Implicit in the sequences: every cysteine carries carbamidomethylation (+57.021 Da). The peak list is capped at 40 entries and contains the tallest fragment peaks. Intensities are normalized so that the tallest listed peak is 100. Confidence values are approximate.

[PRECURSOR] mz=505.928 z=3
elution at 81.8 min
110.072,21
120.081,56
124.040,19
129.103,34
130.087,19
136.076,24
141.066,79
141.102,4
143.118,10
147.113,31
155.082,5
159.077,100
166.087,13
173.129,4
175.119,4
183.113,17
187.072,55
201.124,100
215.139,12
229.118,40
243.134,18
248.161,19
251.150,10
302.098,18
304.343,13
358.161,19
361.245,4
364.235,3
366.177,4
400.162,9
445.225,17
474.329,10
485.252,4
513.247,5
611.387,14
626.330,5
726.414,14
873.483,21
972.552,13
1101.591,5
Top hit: GEDLEVFDHLLTK [secure]
PTMs: none; Intensity explained: 75%; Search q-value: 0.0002; Order taken from the database: G1-E2
Annotation:
ion	m/z
H immonium	110.072
F immonium	120.081
y1-H2O	129.103
y1-NH3	130.087
y1	147.113
a2	159.077
b2	187.072
int. DL-CO	201.124
int. LT	215.139
int. DL	229.118
int. LE	243.134
y2	248.161
int. HL	251.150
b3	302.098
int. EDL	358.161
y3	361.245
int. HLL	364.235
int. DHL	366.177
int. FDH	400.162
y4	474.329
int. FDHL	513.247
y5	611.387
y6	726.414
y7	873.483
y8	972.552
y9	1101.591

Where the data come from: Protein digestion was performed with trypsin. Analysis was carried out on Q Exactive.